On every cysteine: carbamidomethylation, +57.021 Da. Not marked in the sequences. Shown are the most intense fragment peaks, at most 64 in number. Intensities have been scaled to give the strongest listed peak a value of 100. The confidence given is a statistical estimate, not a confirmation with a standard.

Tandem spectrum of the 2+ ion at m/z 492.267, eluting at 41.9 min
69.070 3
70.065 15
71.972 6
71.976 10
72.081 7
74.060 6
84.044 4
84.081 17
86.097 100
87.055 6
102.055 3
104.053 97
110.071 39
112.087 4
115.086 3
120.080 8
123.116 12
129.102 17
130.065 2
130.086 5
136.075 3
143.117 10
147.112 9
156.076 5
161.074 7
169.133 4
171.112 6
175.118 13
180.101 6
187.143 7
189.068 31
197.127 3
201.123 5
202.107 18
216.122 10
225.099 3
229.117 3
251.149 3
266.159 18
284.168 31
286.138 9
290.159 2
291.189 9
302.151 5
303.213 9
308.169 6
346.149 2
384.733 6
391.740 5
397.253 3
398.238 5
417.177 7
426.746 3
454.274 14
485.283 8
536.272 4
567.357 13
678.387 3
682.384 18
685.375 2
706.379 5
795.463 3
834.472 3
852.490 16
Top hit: MGLDIGLHK
Posterior probability: 0.99
Formula: C43H74N12O12S
Calculated monoisotopic mass: 982.5270 Da
Cleavages seen: 8 of 8
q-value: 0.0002
Species: Nitrospira moscoviensis
Stretches of unproven order: none
Explained peaks: imm K-NH3 at 84.081, imm L/I at 86.097, imm M at 104.053, imm H at 110.071, y1-H2O at 129.102, y1-NH3 at 130.086, int. GL-CO at 143.117, y1 at 147.112, a2 at 161.074, int. GL at 171.112, b2 at 189.068, int. LD-CO at 201.123, int. LD at 229.117, int. LH at 251.149, y2-H2O at 266.159, y2 at 284.168, int. GLD at 286.138, b3 at 302.151, int. GLH at 308.169, y3 at 397.253, y7++ at 398.238, b4 at 417.177, y8++ at 426.746, y4 at 454.274, y5 at 567.357, y6 at 682.384, y7 at 795.463, y8-H2O at 834.472, y8 at 852.490

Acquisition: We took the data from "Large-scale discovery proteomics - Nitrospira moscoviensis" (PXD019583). This one is from Nitrospira moscoviensis. Conditions of this sample: run type: fraction series; strain: M-1; genome: NZ_CP011801.1; material: cells; medium: NOB mineral salts medium with nitrite; setting: membrane bioreactor, steady state; extract: soluble protein fraction, high pH reversed-phase fractionated; fraction: high pH fraction 5. enzyme=trypsin. Acquisition instrument: Q Exactive.